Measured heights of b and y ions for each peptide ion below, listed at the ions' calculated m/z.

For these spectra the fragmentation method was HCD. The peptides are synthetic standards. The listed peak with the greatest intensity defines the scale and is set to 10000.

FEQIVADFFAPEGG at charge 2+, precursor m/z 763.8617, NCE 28
133.061   109 y2; 262.103   374 y3; 277.118   343 b2; 359.156   10000 y4; 405.177   1598 b3; 430.193   2087 y5;
518.261   798 b4; 577.262   292 y6; 617.329   676 b5; 688.366   318 b6; 724.330   359 y7; 803.393   505 b7;
910.394   90 y9; 950.462   575 b8; 1009.463   110 y10; 1097.530   471 b9; 1168.567   679 b10

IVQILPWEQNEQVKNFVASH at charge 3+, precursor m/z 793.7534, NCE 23
156.077   378 y1; 213.160   649 b2; 243.109   140 y2; 314.146   178 y3; 341.218   1956 b3; 454.302   1962 b4;
567.386   1348 b5; 674.326   71 y6; 700.849   85 y12^2; 765.371   303 y13^2; 802.421   90 y7; 858.410   296 y14^2;
906.937   10000 y15^2; 963.479   2561 y16^2; 1020.021   1588 y17^2; 1084.050   1057 y18^2; 1133.584   69 y19^2

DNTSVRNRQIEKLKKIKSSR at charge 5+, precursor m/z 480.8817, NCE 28
175.119   1388 y1; 230.077   1530 b2; 262.151   368 y2; 320.550   662 y8^3; 349.183   2064 y3; 359.732   955 y6^2;
363.249   1116 y9^3; 423.780   1252 y7^2; 477.278   10000 y4; 590.362   784 y5; 657.331   493 b11^2; 721.379   383 b12^2